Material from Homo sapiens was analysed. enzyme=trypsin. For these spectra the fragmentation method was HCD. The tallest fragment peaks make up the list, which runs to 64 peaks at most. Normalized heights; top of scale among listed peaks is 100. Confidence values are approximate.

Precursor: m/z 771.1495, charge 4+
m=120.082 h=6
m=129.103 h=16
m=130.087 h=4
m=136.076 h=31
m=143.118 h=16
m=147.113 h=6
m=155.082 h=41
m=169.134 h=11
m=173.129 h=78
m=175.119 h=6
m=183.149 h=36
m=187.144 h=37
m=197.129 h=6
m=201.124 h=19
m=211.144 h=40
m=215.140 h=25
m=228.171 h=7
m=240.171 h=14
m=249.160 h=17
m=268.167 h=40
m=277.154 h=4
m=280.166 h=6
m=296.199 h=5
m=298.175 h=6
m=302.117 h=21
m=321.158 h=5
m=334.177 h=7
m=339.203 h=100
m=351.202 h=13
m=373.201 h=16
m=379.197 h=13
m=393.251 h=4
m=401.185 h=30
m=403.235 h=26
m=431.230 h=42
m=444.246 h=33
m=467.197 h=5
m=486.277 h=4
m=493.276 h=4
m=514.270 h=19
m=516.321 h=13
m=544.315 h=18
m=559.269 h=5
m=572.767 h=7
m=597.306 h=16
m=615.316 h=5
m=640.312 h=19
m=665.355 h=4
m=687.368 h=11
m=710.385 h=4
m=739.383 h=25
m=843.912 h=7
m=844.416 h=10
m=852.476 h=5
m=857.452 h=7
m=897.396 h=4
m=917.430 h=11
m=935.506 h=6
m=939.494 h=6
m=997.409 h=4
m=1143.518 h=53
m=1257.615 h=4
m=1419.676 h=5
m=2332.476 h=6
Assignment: SLPLQPGM[+15.9949]VITIEPGIYIPEDDKDAPEK
Conf.: 90%
Mods: oxidation on M8 | Error: +2.0 ppm | Backbone bonds with an ion: 12 of 27 | From protein: Xaa-Pro aminopeptidase 3 (XPNPEP3, Q9NQH7) | Protein positions: 439-466 | Precursor neutral mass: 3080.569 Da | Order not shown by the fragments: S1-L2, L4-V9, I10-E13, P14-I16, Y17-I18, P19-E20, P26-E27
Assigned peaks:
339.203: internal PLQ
173.129: a2
1143.518: y10
431.230: internal PGIY
268.167: internal PGI
444.246: y4
136.076: immonium Y
401.185: internal PGM[+15.9949]V
302.117: internal PGM[+15.9949]
201.124: b2
640.312: internal PLQPGM[+15.9949]
514.270: internal PGM[+15.9949]VI
544.315: internal PGIYI
373.201: y3
129.103: y1-H2O
687.368: y6
917.430: y8
844.416: y15(2+) iso1
843.912: y15(2+)
334.177: internal GIY
298.175: b3
147.113: y1
280.166: b3-H2O
939.494: b9
559.269: y5
615.316: internal PGM[+15.9949]VIT
1419.676: y12
393.251: b4-H2O
130.087: y1-NH3
493.276: internal PLQPG